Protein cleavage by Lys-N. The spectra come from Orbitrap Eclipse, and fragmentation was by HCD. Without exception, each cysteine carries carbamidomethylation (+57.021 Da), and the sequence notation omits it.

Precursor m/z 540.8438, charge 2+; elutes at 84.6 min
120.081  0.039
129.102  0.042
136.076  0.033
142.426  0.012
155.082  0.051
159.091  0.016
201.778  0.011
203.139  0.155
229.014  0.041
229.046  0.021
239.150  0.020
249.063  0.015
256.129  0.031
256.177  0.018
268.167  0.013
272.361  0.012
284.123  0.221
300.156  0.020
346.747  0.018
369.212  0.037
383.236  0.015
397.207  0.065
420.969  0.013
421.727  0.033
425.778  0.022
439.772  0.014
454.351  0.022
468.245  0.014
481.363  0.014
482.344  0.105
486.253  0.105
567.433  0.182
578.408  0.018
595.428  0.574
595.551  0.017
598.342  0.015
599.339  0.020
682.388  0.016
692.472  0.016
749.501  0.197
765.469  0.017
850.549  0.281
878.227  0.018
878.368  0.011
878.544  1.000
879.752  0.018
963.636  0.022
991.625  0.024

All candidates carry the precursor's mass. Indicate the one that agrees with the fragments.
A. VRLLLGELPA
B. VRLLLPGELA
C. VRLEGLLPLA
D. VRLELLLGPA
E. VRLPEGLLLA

Candidate B, VRLLLPGELA. Matched b and y ion counts: 6 for A, 12 for B, 5 for C, 2 for D and 7 for E.

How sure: 0.99
Assignments: 155.082 (int PG), 203.139 (y_2+), 239.150 (b_2-NH3+), 256.177 (b_2+), 268.167 (int LPG), 284.123 (int PGE), 300.156 (int GEL), 346.747 (b_6++), 397.207 (int LPGE), 439.772 (b_8++), 454.351 (a_4+), 468.245 (y_5-H2O+), 482.344 (b_4+), 486.253 (y_5+), 567.433 (a_5+), 578.408 (b_5-NH3+), 595.428 (b_5+), 599.339 (y_6+), 692.472 (b_6+), 749.501 (b_7+), 850.549 (a_8+), 878.544 (b_8+), 963.636 (a_9+), 991.625 (b_9+)